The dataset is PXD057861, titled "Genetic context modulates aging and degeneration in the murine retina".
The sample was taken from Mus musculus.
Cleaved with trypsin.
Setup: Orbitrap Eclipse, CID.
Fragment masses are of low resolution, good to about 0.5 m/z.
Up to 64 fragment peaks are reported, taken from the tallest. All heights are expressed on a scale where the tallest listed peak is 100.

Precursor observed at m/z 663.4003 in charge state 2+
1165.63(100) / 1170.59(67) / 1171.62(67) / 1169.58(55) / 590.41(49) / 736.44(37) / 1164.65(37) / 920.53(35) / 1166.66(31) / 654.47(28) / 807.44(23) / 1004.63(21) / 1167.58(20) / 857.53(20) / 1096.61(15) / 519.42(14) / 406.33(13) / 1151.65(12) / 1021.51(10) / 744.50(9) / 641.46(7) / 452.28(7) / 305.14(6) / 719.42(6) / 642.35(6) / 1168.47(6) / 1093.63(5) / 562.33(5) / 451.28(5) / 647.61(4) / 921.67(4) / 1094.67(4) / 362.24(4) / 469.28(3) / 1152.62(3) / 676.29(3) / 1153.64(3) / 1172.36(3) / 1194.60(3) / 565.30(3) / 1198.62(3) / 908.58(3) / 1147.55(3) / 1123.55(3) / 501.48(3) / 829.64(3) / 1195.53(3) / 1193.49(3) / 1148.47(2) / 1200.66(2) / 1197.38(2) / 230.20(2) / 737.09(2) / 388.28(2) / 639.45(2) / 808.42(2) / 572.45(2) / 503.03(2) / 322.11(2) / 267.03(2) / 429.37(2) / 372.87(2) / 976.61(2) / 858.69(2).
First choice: (+304.21)-TLAPGLFFR - very high
Mods: a TMTpro tag on the N-terminus
Precursor mass error: +2.4 ppm
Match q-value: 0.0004
Organism: Mus musculus
Annotation:
1165.63(100) = ? / 1170.59(67) = ? / 1171.62(67) = ? / 1169.58(55) = ? / 590.41(49) = b3+ / 736.44(37) = y6+ / 1164.65(37) = ? / 920.53(35) = y8+ / 1166.66(31) = ? / 654.47(28) = precursor-H2O++ / 807.44(23) = y7+ / 1004.63(21) = b7+ / 1167.58(20) = ? / 857.53(20) = b6+ / 1096.61(15) = ? / 519.42(14) = b2+ / 406.33(13) = b1+ / 1151.65(12) = b8+ / 1021.51(10) = ? / 744.50(9) = b5+ / 641.46(7) = ? / 452.28(7) = y3-NH3+ / 305.14(6) = y2-NH3+ / 719.42(6) = y6-NH3+ / 642.35(6) = ? / 1168.47(6) = ? / 1093.63(5) = ? / 562.33(5) = a3+ / 451.28(5) = y3-H2O+ / 647.61(4) = ? / 921.67(4) = y8+ M+1 / 1094.67(4) = ? / 362.24(4) = ? / 469.28(3) = y3+ / 1152.62(3) = b8+ M+1 / 676.29(3) = ? / 1153.64(3) = ? / 1172.36(3) = ? / 1194.60(3) = ? / 565.30(3) = y4-NH3+ / 1198.62(3) = ? / 908.58(3) = ? / 1147.55(3) = ? / 1123.55(3) = ? / 501.48(3) = b2-H2O+ / 829.64(3) = a6+ / 1195.53(3) = ? / 1193.49(3) = ? / 1148.47(2) = ? / 1200.66(2) = ? / 1197.38(2) = ? / 230.20(2) = ? / 737.09(2) = ? / 388.28(2) = ? / 639.45(2) = ? / 808.42(2) = y7+ M+1 / 572.45(2) = b3-H2O+ / 503.03(2) = ? / 322.11(2) = y2+ / 267.03(2) = ? / 429.37(2) = ? / 372.87(2) = ? / 976.61(2) = ? / 858.69(2) = b6+ M+1.